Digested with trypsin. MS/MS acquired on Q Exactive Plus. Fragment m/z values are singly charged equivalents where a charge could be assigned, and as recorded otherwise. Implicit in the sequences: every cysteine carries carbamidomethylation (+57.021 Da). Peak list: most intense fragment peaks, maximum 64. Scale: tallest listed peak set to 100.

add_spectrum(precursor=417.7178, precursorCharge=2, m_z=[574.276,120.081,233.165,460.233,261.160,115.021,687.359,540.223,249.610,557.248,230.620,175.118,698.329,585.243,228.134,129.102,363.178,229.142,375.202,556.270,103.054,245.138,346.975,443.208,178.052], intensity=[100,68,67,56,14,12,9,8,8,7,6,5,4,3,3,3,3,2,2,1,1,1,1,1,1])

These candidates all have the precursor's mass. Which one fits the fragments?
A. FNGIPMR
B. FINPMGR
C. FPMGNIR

Answer: B
b and y ion matches: 2 for A, 8 for B and 2 for C.

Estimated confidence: confident, 98%
Peak labels: y1 at 175.118, y3 at 363.178, y4 at 460.233, y4^2 at 230.620, y5 at 574.276, y6 at 687.359, b2 at 261.160, b3 at 375.202, y4-17 at 443.208, y5-17 at 557.248, a2 at 233.165, internal-IN at 228.134, imm. F at 120.081